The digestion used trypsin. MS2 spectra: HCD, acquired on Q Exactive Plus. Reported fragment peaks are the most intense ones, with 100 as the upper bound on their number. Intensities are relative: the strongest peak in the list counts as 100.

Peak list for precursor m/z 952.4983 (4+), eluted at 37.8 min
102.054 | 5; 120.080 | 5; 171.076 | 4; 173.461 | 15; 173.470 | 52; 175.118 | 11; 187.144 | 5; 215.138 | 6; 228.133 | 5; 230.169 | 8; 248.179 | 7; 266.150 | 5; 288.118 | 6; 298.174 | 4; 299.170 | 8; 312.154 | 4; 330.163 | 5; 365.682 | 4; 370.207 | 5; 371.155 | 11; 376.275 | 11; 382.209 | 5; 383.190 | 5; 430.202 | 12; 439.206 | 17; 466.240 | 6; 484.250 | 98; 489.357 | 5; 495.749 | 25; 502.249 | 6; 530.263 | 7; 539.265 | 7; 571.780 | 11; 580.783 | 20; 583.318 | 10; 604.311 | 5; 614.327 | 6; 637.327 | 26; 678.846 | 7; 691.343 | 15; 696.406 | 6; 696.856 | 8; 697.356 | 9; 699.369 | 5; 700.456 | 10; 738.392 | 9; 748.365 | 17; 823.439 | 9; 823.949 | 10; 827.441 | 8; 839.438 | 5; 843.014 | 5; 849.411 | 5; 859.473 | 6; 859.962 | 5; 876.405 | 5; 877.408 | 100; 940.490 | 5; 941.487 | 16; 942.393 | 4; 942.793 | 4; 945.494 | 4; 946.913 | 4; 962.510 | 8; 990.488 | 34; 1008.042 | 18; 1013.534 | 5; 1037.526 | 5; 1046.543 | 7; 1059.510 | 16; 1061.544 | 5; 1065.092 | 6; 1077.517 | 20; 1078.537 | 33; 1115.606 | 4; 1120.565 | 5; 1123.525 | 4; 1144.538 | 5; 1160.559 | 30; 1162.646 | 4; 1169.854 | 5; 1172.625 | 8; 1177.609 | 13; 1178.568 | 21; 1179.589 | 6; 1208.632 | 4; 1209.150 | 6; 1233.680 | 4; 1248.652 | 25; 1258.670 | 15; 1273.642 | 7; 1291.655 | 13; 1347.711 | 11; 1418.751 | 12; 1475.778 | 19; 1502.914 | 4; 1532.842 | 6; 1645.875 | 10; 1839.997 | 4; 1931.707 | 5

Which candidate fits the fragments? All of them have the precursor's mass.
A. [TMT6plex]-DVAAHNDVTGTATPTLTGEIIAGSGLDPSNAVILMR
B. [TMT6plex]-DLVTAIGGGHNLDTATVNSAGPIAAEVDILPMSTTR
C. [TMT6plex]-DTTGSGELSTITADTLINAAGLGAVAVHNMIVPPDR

Option: C; peptide: [TMT6plex]-DTTGSGELSTITADTLINAAGLGAVAVHNMIVPPDR. The b and y ion matches total 3 for A, 1 for B and 27 for C.

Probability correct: 0.99
Annotated peaks:
| m/z | ion |
|---|---|
| 175.118 | y1 +R |
| 484.250 | y4 +PPD |
| 583.318 | y5 +V |
| 696.406 | y6 +I |
| 827.441 | y7 +M |
| 941.487 | y8 +N |
| 1078.537 | y9 +H |
| 1177.609 | y10 +V |
| 1248.652 | y11 +A |
| 1347.711 | y12 +V |
| 1418.751 | y13 +A |
| 1475.778 | y14 +G |
| 738.392 | y14 2+ |
| 1645.875 | y16 +GL |
| 823.439 | y16 2+ |
| 1008.042 | y20 2+ |
| 1172.625 | y23 2+ +DTL |
| 1258.670 | y25 2+ +TA |
| 839.438 | y25 3+ |
| 604.311 | b4 |
| 691.343 | b5 +S |
| 748.365 | b6 +G |
| 877.408 | b7 +E |
| 990.488 | b8 +L |
| 1077.517 | b9 +S |
| 1178.568 | b10 +T |
| 1291.655 | b11 +I |
| 466.240 | y4-H2O |
| 1059.510 | b9-H2O |
| 1160.559 | b10-H2O |
| 1273.642 | b11-H2O |
| 849.411 | a7 |
| 187.144 | internal TI-CO |
| 215.138 | internal TI |
| 228.133 | internal IN |
| 288.118 | internal TAD |
| 299.170 | internal INA |
| 312.154 | internal ELS-H2O |
| 330.163 | internal ELS |
| 370.207 | internal INAA |
| 102.054 | Imm-E |
| 230.169 | intact tag |